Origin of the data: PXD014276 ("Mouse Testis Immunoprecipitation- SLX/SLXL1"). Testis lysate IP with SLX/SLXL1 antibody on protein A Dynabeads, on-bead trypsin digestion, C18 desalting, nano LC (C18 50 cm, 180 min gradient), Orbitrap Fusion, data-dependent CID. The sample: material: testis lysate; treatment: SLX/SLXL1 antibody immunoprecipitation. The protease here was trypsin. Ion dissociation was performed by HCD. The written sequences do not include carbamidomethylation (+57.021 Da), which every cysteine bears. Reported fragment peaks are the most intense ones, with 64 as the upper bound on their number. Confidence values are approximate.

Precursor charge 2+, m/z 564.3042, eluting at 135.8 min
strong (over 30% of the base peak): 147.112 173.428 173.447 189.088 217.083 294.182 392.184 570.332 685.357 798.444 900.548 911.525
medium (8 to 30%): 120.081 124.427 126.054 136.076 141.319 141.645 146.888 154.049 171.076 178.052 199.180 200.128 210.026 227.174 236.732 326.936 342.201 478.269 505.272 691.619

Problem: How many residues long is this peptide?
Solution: It contains 9 residues.

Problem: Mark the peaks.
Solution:
| m/z | ion |
|---|---|
| 147.112 | y1+ +K |
| 294.182 | y2+ +F |
| 570.332 | y4+ +YL |
| 685.357 | y5+ +D |
| 798.444 | y6+ +L |
| 911.525 | y7+ +I |
| 217.083 | b2+ +SE |
| 189.088 | a2+ |
| 199.180 | internal-IL-CO |
| 227.174 | internal-IL |
| 342.201 | internal-ILD |
| 392.184 | internal-LDY |
| 120.081 | immonium F |
| 136.076 | immonium Y |

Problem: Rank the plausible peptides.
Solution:
#1 SEILDYLFK: 99%